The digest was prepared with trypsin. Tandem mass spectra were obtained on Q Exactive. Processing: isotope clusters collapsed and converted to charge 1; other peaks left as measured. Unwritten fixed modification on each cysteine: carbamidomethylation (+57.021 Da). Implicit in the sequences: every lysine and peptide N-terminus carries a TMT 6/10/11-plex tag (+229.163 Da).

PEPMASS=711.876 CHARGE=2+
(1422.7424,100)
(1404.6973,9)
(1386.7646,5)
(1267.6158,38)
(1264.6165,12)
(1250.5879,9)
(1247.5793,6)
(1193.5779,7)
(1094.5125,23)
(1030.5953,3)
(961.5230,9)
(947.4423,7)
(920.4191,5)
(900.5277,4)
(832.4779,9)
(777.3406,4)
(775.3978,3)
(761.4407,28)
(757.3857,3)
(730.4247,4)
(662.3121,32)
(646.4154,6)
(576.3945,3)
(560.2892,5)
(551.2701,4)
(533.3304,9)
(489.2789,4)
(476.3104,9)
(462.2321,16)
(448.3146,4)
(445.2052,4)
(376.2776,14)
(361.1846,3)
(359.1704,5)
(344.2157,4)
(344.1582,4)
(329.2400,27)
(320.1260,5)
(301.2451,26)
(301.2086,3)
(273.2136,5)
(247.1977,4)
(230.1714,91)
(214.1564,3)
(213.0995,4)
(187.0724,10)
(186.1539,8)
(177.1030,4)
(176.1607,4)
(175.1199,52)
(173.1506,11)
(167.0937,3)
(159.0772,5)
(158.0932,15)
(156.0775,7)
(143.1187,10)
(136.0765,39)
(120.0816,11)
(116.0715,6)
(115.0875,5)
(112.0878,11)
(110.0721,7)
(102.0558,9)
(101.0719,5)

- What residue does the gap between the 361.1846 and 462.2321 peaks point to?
  A gap of 101.0475 fits threonine (T), residue mass 101.0477.

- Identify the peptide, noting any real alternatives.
  VFGLDAETGER (high, 99%)

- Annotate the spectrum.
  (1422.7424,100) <p>
(1404.6973,9) <n/a>
(1386.7646,5) <n/a>
(1267.6158,38) <n/a>
(1264.6165,12) <n/a>
(1250.5879,9) <n/a>
(1247.5793,6) <n/a>
(1193.5779,7) <n/a>
(1094.5125,23) <y10>
(1030.5953,3) <n/a>
(961.5230,9) <b7>
(947.4423,7) <y9>
(920.4191,5) <n/a>
(900.5277,4) <n/a>
(832.4779,9) <b6>
(777.3406,4) <y7>
(775.3978,3) <n/a>
(761.4407,28) <b5>
(757.3857,3) <n/a>
(730.4247,4) <n/a>
(662.3121,32) <y6>
(646.4154,6) <b4>
(576.3945,3) <n/a>
(560.2892,5) <n/a>
(551.2701,4) <n/a>
(533.3304,9) <b3>
(489.2789,4) <n/a>
(476.3104,9) <b2>
(462.2321,16) <y4>
(448.3146,4) <a2>
(445.2052,4) <y4-NH3>
(376.2776,14) <n/a>
(361.1846,3) <y3>
(359.1704,5) <n/a>
(344.2157,4) <n/a>
(344.1582,4) <y3-NH3>
(329.2400,27) <b1>
(320.1260,5) <n/a>
(301.2451,26) <a1>
(301.2086,3) <n/a>
(273.2136,5) <n/a>
(247.1977,4) <n/a>
(230.1714,91) <intact tag>
(214.1564,3) <n/a>
(213.0995,4) <n/a>
(187.0724,10) <n/a>
(186.1539,8) <n/a>
(177.1030,4) <n/a>
(176.1607,4) <n/a>
(175.1199,52) <y1>
(173.1506,11) <n/a>
(167.0937,3) <n/a>
(159.0772,5) <n/a>
(158.0932,15) <y1-NH3>
(156.0775,7) <n/a>
(143.1187,10) <n/a>
(136.0765,39) <n/a>
(120.0816,11) <imm. F>
(116.0715,6) <n/a>
(115.0875,5) <n/a>
(112.0878,11) <imm. R-NH3>
(110.0721,7) <n/a>
(102.0558,9) <imm. E>
(101.0719,5) <n/a>